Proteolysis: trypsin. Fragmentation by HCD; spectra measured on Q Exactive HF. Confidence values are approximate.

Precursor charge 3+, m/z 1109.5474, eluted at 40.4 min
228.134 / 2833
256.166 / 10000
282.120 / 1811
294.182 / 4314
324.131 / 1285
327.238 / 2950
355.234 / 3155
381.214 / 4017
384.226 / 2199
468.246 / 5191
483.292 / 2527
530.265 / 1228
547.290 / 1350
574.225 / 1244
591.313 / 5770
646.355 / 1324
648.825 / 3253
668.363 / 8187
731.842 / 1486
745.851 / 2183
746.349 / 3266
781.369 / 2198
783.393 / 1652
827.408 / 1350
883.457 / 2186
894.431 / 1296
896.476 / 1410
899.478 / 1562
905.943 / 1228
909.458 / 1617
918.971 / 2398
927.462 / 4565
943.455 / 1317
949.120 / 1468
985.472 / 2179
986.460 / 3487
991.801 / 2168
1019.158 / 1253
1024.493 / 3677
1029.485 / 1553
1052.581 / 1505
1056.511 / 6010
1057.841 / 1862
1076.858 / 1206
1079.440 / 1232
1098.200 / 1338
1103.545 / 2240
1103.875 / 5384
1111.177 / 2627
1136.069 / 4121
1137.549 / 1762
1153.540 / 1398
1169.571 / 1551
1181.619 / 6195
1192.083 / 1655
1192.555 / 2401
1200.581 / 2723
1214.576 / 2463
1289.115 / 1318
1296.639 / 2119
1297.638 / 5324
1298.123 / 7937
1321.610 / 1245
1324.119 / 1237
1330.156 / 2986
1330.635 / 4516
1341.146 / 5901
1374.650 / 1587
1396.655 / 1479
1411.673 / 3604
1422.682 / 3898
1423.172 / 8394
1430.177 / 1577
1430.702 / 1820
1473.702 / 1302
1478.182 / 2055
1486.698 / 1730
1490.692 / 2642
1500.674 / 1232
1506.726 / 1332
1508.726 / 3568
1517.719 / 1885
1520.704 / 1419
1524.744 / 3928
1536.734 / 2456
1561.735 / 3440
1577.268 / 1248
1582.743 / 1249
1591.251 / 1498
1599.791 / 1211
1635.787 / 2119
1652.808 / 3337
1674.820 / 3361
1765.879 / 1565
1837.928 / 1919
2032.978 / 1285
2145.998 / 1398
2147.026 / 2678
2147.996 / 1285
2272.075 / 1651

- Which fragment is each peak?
  294.182: y2 +FK | 381.214: y3 +S | 468.246: y4 +S | 668.363: y6 +SL | 783.393: y7 +D | 896.476: y8 +I | 1052.581: y9 +R | 1181.619: y10 +E | 591.313: y10^2 | 1296.639: y11 +D | 648.825: y11^2 | 1411.673: y12 +D | 1524.744: y13 +L | 1652.808: y14 +Q | 1765.879: y15 +I | 883.457: y15^2 | 918.971: y16^2 +A | 1136.069: y20^2 | 1200.581: y21^2 +E | 1297.638: y22^2 +H[Carbamidomethyl] | 1341.146: y23^2 +S | 1422.682: y24^2 +Y | 1486.698: y25^2 +Q | 1024.493: y26^3 +V | 256.166: b3 +VGV | 355.234: b4 +V | 483.292: b5 +Q | 646.355: b6 +Y | 927.462: b8 +SH[Carbamidomethyl] | 1056.511: b9 +E | 1214.576: b11 +GT | 1490.692: b13 +FE | 745.851: b13^2 | 1561.735: b14 +A | 781.369: b14^2 | 1674.820: b15 +I | 2145.998: b19 | 1330.156: b23^2 | 1430.177: b25^2 +SL | 1473.702: b26^2 +S | 1506.726: y13-H2O | 1635.787: y14-NH3 | 1192.083: y21-NH3^2 | 1289.115: y22-NH3^2 | 1478.182: y25-NH3^2 | 1577.268: y27-NH3^2 | 909.458: b8-H2O | 1321.610: b23-NH3^2 | 1508.726: b27-NH3^2 | 327.238: a4 | 899.478: a8 | 1103.545: prec-H2O^3 | 1103.875: prec-NH3^3 | 228.134: internal-VQ | 282.120: internal-SH[Carbamidomethyl] | 324.131: internal-H[Carbamidomethyl]E | 384.226: internal-GVVQ | 574.225: internal-YSH[Carbamidomethyl]E | 746.349: b13^2 M+1 | 1423.172: y24^2 M+1

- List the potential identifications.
  VGVVQYSH[Carbamidomethyl]EGTFEAIQLDDERIDSLSSFK
Chance of being right: 90%